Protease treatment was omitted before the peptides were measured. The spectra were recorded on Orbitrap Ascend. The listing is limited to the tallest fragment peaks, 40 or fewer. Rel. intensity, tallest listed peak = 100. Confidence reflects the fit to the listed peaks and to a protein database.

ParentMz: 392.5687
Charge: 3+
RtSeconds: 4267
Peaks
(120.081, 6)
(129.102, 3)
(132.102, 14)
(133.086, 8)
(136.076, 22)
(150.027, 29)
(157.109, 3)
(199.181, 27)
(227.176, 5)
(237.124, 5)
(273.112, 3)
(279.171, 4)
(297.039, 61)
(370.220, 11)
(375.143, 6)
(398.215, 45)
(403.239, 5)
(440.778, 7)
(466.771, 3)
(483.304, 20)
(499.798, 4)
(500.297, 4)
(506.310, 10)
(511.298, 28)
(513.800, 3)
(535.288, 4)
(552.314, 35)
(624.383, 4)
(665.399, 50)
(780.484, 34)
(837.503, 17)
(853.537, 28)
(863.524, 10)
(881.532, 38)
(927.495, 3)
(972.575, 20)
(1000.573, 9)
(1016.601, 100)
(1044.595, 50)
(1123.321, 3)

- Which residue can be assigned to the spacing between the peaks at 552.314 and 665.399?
  The spacing comes out at 113.085. That corresponds to leucine or isoleucine (L/I), residue mass 113.084.

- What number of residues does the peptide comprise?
  10 residues long.

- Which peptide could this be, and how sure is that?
  RPSGLIRTYL
Est. probability: 0.99

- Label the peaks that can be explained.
  * 1016.60 = a9
* 1044.60 = b9
* 665.40 = y5
* 398.22 = b4
* 881.53 = b8
* 552.31 = y4
* 780.48 = b7
* 853.54 = a8
* 511.30 = b5
* 199.18 = int(LI-CO)
* 136.08 = imm. Y
* 483.30 = a5
* 132.10 = y1
* 370.22 = a4
* 863.52 = b8-H2O
* 227.18 = int(LI)
* 624.38 = b6
* 279.17 = y7+++
* 535.29 = y4-NH3
* 513.80 = b9-H2O++